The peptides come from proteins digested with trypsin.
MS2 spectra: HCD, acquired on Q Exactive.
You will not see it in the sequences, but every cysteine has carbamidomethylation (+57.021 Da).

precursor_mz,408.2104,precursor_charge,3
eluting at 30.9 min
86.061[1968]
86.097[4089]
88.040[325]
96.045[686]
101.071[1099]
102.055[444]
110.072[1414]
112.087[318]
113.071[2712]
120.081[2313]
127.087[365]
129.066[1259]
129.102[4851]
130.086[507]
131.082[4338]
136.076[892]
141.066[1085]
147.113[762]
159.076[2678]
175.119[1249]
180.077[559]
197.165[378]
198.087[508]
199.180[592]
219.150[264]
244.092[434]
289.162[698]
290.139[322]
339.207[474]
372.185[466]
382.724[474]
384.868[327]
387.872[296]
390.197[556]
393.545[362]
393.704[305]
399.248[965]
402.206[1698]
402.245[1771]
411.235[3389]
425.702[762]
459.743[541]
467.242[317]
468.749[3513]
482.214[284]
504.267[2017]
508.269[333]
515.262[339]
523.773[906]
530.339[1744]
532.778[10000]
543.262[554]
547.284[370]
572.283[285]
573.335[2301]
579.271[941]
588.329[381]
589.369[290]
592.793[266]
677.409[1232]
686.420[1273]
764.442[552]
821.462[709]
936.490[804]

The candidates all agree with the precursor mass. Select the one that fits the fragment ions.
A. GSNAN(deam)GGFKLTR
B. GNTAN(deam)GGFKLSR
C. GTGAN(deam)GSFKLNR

Best fit: C

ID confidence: very strong, 99%
Matched peaks:
86.097: imm. L/I
101.071: internal GA-CO
112.087: imm. R-NH3
120.081: imm. F
129.066: internal GA
131.082: a2
141.066: b2-H2O
159.076: b2
175.119: y1
198.087: b3-H2O
244.092: internal GAN(deam)
289.162: y2
339.207: y5++
382.724: y6++
402.206: precursor-H2O+++
402.245: y3
411.235: y7++
459.743: y8-H2O++
468.749: y8++
504.267: y9++
523.773: y10-H2O++
530.339: y4
532.778: y10++
677.409: y5
764.442: y6
821.462: y7
936.490: y8